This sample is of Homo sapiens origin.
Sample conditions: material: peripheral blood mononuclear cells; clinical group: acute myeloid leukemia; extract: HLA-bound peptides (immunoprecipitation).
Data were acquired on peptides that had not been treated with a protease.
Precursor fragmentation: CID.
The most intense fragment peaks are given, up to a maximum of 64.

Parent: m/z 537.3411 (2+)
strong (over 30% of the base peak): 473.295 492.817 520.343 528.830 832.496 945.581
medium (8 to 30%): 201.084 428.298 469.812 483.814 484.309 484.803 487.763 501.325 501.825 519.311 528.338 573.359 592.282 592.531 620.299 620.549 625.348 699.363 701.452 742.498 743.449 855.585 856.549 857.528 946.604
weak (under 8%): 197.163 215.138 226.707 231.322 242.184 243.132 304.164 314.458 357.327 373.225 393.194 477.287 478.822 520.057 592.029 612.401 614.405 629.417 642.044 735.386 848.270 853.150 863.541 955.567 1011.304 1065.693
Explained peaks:
201.084  y2-H2O
215.138  internal-LE-CO
242.184  b2
243.132  internal-LE
373.225  b3
428.298  b7++
473.295  y8++
483.814  b8-H2O++
484.309  b8-NH3++
492.817  b8++
501.325  b4
528.338  p-H2O++
528.830  p-NH3++
573.359  y5
612.401  b5-NH3
629.417  b5
701.452  y6
742.498  b6
832.496  y7
855.585  b7
945.581  y8
Possible identities: {"KLMKKLLEA": "secure, 99%"}
PTMs: none | Chemical formula: C49H92N12O12S | Monoisotopic mass: 1072.6678 Da | Mass error: -0.2 ppm | From protein: Alpha-soluble NSF attachment protein (NAPA, P54920) | Taxon: Homo sapiens | Residues the ladder does not order: none